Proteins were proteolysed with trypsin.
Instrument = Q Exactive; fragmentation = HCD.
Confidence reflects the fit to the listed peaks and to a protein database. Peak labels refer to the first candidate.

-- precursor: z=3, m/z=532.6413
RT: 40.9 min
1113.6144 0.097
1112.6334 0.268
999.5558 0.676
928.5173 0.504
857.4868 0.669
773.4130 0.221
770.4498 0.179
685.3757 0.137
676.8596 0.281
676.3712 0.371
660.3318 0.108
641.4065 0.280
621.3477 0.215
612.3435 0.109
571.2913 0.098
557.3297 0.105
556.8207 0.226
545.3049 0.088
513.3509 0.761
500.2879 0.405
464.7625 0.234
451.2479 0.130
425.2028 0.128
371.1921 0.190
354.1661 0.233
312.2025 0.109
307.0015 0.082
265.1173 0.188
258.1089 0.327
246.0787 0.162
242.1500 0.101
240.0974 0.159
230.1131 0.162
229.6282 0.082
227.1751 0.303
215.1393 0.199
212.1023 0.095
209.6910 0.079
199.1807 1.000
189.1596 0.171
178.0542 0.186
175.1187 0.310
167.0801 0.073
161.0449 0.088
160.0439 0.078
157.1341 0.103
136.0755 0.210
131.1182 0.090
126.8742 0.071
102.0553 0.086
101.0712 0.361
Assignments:
- immonium Q, 101.07
- immonium E, 102.06
- y1, 175.12
- a2, 199.18
- internal AAS-18, 212.10
- b2, 227.18
- internal AAS, 230.11
- internal QE-18, 240.10
- internal LQ, 242.15
- internal QE, 258.11
- internal LQE, 371.19
- y8^2+, 464.76
- y9^2+, 500.29
- y4, 513.35
- y10^2+, 556.82
- y11-18^2+, 612.34
- y11^2+, 621.35
- y5, 641.41
- y12-18^2+, 676.37
- y12-17^2+, 676.86
- y12^2+, 685.38
- y6, 770.45
- y7, 857.49
- y8, 928.52
- y9, 999.56
- y10, 1112.63
Suggested sequence: LLQELAASEQPLKR
Confidence: firm
Modifications: none; Calculated monoisotopic mass: 1594.9043 Da; Mass error: -1.4 ppm; Matched intensity: 73%; Cleavages seen: 10 of 13; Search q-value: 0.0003